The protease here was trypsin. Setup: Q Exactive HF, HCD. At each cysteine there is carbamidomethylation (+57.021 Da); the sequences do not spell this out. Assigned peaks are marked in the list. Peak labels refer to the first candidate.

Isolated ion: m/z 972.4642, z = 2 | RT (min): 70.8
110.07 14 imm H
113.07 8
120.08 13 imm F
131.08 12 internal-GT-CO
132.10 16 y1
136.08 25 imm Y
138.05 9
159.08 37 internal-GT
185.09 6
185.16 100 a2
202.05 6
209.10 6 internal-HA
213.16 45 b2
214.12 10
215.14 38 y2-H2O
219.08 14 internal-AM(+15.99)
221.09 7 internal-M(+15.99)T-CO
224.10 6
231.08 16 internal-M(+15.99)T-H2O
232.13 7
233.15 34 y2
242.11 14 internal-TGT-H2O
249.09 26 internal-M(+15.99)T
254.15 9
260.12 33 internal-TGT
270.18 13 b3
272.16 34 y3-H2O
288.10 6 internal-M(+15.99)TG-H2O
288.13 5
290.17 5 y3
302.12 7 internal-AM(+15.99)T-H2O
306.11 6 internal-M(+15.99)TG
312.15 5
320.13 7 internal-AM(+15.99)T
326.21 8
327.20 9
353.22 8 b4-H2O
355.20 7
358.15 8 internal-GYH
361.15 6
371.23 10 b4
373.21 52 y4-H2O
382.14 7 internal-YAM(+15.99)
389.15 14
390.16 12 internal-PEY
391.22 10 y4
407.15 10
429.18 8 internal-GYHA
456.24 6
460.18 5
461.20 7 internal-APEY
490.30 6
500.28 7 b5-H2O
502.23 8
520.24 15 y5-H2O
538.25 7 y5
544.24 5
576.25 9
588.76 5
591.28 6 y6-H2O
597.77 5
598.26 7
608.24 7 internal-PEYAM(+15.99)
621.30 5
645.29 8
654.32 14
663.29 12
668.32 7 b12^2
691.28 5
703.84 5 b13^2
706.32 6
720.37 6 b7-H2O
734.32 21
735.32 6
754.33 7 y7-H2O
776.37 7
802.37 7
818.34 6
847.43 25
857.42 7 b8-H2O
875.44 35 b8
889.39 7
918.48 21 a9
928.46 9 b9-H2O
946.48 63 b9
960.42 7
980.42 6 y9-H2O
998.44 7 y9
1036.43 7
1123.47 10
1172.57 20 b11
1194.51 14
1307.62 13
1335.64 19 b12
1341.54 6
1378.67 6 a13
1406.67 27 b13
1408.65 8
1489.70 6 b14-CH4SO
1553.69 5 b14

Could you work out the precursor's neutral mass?
1942.914 Da [(m/z − 1.00728) × 2].

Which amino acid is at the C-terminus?
Leucine or isoleucine (L/I).

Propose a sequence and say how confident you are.
VLGTFGYHAPEYAM(+15.99)TGTL
Estimated confidence: 99%